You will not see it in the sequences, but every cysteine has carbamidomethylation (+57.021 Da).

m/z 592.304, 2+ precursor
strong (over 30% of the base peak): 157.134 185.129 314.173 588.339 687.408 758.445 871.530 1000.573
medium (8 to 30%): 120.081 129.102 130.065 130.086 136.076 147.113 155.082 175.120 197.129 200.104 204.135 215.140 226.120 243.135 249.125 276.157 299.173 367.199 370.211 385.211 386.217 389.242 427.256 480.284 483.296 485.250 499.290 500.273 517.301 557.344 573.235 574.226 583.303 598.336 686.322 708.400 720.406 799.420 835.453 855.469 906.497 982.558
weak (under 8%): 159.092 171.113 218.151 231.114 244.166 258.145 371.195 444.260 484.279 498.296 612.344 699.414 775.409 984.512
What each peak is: 147.113 is y1 +K; 204.135 is y2 +G; 367.199 is y3 +Y; 480.284 is y4 +L; 708.400 is y6 +DI; 855.469 is y7 +F; 984.512 is y8 +E; 200.104 is b2 +QA; 129.102 is y1-H2O; 130.086 is y1-NH3; 573.235 is b5-H2O; 686.322 is b6-H2O; 583.303 is p-H2O 2+; 120.081 is imm F; 136.076 is imm Y
Candidate peptides:
* QAEFDILYGK, 99%
PTMs: none | Monoisotopic mass: 1182.5921 Da | Explained intensity: 21% | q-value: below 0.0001 | Stretches of unproven order: Q1-A2, D5-I6
Probable second peptide in the scan: ALELAVAQIEK (2+, m/z 592.85): 185.129 is b2; 276.157 is y2; 314.173 is b3; 389.242 is y3; 427.256 is b4; 498.296 is b5; 517.301 is y4; 588.339 is y5; 687.408 is y6; 758.445 is y7; 871.530 is y8; 1000.573 is y9

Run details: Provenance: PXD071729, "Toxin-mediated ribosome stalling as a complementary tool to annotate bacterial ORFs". Sampled organism(s): Mycobacterium tuberculosis H37Rv. Digestion: trypsin. The data come from Orbitrap Eclipse.